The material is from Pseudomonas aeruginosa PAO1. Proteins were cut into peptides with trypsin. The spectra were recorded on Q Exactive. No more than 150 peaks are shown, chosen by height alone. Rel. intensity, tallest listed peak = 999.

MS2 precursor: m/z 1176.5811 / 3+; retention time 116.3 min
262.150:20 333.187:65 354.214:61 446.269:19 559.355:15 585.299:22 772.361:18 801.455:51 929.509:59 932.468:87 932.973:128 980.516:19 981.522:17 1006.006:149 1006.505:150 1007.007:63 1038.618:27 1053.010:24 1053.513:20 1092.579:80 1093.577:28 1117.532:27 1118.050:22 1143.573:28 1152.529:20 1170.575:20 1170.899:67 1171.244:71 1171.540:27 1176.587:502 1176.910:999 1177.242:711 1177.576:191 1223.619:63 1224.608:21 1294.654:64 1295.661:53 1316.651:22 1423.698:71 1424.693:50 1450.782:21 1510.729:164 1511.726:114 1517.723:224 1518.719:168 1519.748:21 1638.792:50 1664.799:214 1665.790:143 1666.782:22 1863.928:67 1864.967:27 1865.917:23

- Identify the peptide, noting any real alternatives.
  AIEDRPANLYTASDFPQKSEAMYQNQLLASR
Certainty: 99%
Close rivals: none in contention

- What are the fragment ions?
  {"262.150": "y2", "333.187": "y3", "446.269": "y4", "559.355": "y5", "801.455": "y7", "929.509": "y8", "1092.579": "y9", "1223.619": "y10", "1294.654": "y11", "1423.698": "y12", "1510.729": "y13", "1863.928": "y16", "932.468": "y16++", "1006.006": "y17++", "585.299": "b5", "980.516": "b9", "1143.573": "b10", "1517.723": "b14", "1664.799": "b15", "1053.010": "b19++", "1117.532": "b20++", "1170.575": "precursor-H2O+++", "1170.899": "precursor-NH3+++", "354.214": "internal PQK", "932.973": "y16++ isotope", "981.522": "b9 isotope", "1006.505": "y17++ isotope", "1007.007": "y17++ 2nd isotope", "1053.513": "b19++ isotope", "1093.577": "y9 isotope", "1295.661": "y11 isotope", "1424.693": "y12 isotope", "1511.726": "y13 isotope", "1518.719": "b14 isotope", "1665.790": "b15 isotope", "1666.782": "b15 2nd isotope"}

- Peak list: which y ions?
  y2, y3, y4, y5, y7, y8, y9, y10, y11, y12, y13, y16 and y17.

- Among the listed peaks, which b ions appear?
  b5, b9, b10, b14, b15, b19 and b20.